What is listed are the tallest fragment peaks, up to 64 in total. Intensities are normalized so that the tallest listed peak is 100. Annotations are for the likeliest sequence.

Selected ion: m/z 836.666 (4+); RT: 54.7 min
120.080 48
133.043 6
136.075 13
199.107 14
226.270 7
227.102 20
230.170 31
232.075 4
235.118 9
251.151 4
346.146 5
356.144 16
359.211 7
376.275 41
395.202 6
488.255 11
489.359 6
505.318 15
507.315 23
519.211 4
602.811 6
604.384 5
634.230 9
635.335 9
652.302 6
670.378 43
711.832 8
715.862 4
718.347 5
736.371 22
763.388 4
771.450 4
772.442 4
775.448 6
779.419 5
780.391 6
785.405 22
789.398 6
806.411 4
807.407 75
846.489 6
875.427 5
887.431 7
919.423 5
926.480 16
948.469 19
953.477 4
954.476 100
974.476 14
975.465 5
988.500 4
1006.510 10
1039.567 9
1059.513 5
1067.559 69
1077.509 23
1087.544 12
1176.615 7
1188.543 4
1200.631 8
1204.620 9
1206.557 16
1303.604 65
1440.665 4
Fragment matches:
- 376.275: y1
- 505.318: y2
- 604.384: y3
- 775.448: y5
- 846.489: y6
- 1006.510: y7
- 887.431: b6
- 1087.544: b8
- 1200.631: b9
- 988.500: y7-H2O
- 133.043: imm. C(cam)
- 136.075: imm. Y
- 230.170: cleaved tag
Interpretation: (tmt)-LENEGDSLLQTQAC(cam)LC(cam)YIC(cam)AGNVEK(tmt) [90%]
Molecular formula: C135[13C]8H233N35[15N]2O48S3; Monoisotopic mass: 3342.6300 Da; Intensity explained: 17%; Bonds covered: 9 of 24; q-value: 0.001; From protein: Protein transport protein Sec31A (SEC31A, O94979); Species: Homo sapiens; Measured neutral mass: 3342.635 Da; Residues the ladder does not order: L1-D6, S7-L8, Q10-I18, G21-N22

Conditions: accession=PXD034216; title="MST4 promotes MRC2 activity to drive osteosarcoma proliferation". Sample organism: Homo sapiens. The sample: strain: SaOS-2; material: osteosarcoma cells; tmt mix: MST4 overexpression and empty vector control, three replicates each. The protease here was trypsin. Measured on Orbitrap Fusion (HCD).